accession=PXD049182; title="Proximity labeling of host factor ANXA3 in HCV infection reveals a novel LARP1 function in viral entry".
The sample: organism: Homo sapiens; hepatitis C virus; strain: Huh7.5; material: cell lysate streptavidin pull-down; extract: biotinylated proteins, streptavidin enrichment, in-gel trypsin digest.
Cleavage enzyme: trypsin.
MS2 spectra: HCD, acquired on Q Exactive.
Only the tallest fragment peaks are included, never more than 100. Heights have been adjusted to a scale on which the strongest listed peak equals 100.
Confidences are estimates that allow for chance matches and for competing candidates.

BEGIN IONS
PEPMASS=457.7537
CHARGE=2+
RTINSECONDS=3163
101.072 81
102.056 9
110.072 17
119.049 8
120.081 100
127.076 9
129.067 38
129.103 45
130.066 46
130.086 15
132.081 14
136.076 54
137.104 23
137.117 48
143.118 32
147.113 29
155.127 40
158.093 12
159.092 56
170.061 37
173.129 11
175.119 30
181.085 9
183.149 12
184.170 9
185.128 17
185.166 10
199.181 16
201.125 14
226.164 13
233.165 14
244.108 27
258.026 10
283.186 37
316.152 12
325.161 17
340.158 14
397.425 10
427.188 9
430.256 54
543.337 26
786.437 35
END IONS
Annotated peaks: 101.072 a2, 120.081 Imm-F, 129.067 b2, 137.117 y1-H2O, 155.127 y1, 158.093 a3, 159.092 Imm-W, 226.164 y2, 244.108 GW internal, 283.186 y3, 430.256 y4, 543.337 y5, 786.437 y7
Likeliest peptide: GAGWLFGAK[Label:13C(6)15N(2)]
Estimated probability: 0.99
PTMs: a heavy SILAC label on K9
Monoisotopic mass: 913.4901 Da
Intensity explained: 51%
Backbone bonds with an ion: 6 of 8
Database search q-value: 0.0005
Measured neutral mass: 913.493 Da
Residues whose order the peaks leave open: G1-A2, G3-W4